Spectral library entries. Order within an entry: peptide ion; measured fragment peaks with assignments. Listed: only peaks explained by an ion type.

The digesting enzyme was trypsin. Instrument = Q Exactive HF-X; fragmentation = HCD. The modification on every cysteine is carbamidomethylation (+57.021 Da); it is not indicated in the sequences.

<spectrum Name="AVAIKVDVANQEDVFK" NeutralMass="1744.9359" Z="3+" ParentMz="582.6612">
<mz>120.083 129.104 130.088 143.120 147.115 171.115 242.154 285.160 294.186 343.202 393.256 412.298 442.271 508.284 637.329 679.431 696.370 697.437 765.386 779.916 788.435 796.505 950.469 1164.566 1263.638</mz>
<height>5 33 5 100 12 41 7 6 11 3 4 6 4 6 6 10 9 10 6 4 9 6 6 7 7</height>
<annotation>"imm F" "y(1)-H2O+" "y(1)-NH3+" "a(2)+" "y(1)+" "b(2)+" "b(3)+" "int VAN" "y(2)+" "int KVD" "y(3)+" "int VAIK" "int KVDV" "y(4)+" "y(5)+" "b(7)-H2O+" "y(12)++" "b(7)+" "y(6)+" "y(14)-NH3++" "y(14)++" "b(8)+" "y(8)+" "y(10)+" "y(11)+"</annotation>
</spectrum>
Posterior probability: 99%

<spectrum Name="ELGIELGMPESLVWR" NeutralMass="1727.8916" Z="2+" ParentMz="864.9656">
<mz>102.057 143.120 171.115 175.121 215.142 225.126 243.137 282.148 284.202 300.159 356.222 361.203 385.250 395.234 413.245 443.749 460.274 514.293 524.278 542.291 573.353 627.380 637.368 655.374 660.392 684.401 694.386 712.392 869.471 886.490 1017.531 1074.554 1187.640 1298.673 1316.685 1429.770 1486.798</mz>
<height>2 18 9 8 16 16 15 6 2 44 2 10 14 18 15 3 5 4 14 14 2 3 3 2 9 2 8 4 2 100 19 84 41 4 41 2 6</height>
<annotation>"a(1)+" "int LG-CO" "int LG" "y(1)+" "a(2)+" "b(2)-H2O+" "b(2)+" "b(3)-H2O+" "int LGI" "b(3)+" "int IEL" "y(2)+" "a(4)+" "b(4)-H2O+" "b(4)+" "y(7)++" "y(3)+" "a(5)+" "b(5)-H2O+" "b(5)+" "y(4)+" "a(6)+" "b(6)-H2O+" "b(6)+" "y(5)+" "a(7)+" "b(7)-H2O+" "b(7)+" "y(7)-NH3+" "y(7)+" "y(8)+" "y(9)+" "y(10)+" "y(11)-H2O+" "y(11)+" "y(12)+" "y(13)+"</annotation>
</spectrum>
Posterior probability: 99%

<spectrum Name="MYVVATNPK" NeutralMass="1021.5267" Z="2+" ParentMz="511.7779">
<mz>104.055 129.104 130.088 136.078 147.115 171.151 199.147 226.158 235.147 244.169 263.142 267.120 295.115 341.186 358.214 394.184 442.236 459.263 493.253 530.301 629.371 728.439</mz>
<height>51 20 8 20 20 6 5 4 8 21 3 100 44 5 8 9 3 9 19 29 39 42</height>
<annotation>"imm M" "y(1)-H2O+" "y(1)-NH3+" "imm Y" "y(1)+" "int VV-CO" "int VV" "y(2)-H2O+" "int YV-CO" "y(2)+" "int YV" "a(2)+" "b(2)+" "y(3)-NH3+" "y(3)+" "b(3)+" "y(4)-NH3+" "y(4)+" "b(4)+" "y(5)+" "y(6)+" "y(7)+"</annotation>
</spectrum>
Posterior probability: 99%

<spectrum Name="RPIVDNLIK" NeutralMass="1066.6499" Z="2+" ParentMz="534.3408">
<mz>129.104 130.088 147.115 260.200 348.200 404.746 466.320 487.330 525.339 525.832 581.348 695.393 780.484 808.479 893.569 911.572 921.564</mz>
<height>68 49 100 33 11 7 6 12 9 11 37 83 35 97 24 7 40</height>
<annotation>"y(1)-H2O+" "y(1)-NH3+" "y(1)+" "y(2)+" "b(6)++" "b(7)++" "b(4)+" "y(4)+" "precursor-H2O++" "precursor-NH3++" "b(5)+" "b(6)+" "a(7)+" "b(7)+" "a(8)+" "y(8)+" "b(8)+"</annotation>
</spectrum>
Posterior probability: 99%